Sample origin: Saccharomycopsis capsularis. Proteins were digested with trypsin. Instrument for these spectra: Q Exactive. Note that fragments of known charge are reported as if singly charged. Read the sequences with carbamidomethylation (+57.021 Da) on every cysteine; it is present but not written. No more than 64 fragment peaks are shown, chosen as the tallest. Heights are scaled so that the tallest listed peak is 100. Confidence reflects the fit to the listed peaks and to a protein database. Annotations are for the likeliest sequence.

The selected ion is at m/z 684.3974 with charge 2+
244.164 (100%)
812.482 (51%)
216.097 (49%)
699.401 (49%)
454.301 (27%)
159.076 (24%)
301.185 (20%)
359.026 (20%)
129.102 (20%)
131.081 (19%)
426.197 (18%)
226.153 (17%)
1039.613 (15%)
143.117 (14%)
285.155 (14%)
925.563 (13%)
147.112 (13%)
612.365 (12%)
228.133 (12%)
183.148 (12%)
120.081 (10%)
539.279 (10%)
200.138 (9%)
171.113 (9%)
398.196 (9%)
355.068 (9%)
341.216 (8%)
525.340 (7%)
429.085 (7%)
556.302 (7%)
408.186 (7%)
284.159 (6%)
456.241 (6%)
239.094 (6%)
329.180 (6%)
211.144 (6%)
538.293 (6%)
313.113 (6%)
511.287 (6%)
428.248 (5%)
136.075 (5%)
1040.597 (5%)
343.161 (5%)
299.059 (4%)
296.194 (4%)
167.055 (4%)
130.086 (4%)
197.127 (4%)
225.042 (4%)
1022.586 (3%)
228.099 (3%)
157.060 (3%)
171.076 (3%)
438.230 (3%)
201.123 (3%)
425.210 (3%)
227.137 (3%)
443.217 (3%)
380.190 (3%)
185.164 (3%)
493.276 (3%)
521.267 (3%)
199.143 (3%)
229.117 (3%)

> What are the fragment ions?
129.102 is y_1-H2O, 130.086 is y_1-NH3, 131.081 is a_2, 143.117 is int(GL-CO), 147.112 is y_1, 159.076 is b_2, 171.113 is int(GL), 183.148 is int(PI-CO), 200.138 is int(LN-CO), 201.123 is int(LS), 211.144 is int(PI), 216.097 is b_3, 226.153 is y_2-H2O, 227.137 is y_2-NH3, 228.133 is int(LN), 244.164 is y_2, 285.155 is int(GLN), 301.185 is a_4, 329.180 is b_4, 341.216 is int(LNL), 343.161 is int(SSAP), 425.210 is b_5-H2O, 426.197 is b_5-NH3, 428.248 is int(NLLS), 443.217 is b_5, 454.301 is y_4, 525.340 is y_5, 538.293 is b_6-H2O, 539.279 is b_6-NH3, 556.302 is b_6, 612.365 is y_6, 699.401 is y_7, 812.482 is y_8, 925.563 is y_9, 1022.586 is y_10-NH3, 1039.613 is y_10

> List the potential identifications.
{"SAGLNLLSSAPIPK": "99%"}

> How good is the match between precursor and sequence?
Since the calculated m/z is 684.3983, the error works out to -1.3 ppm.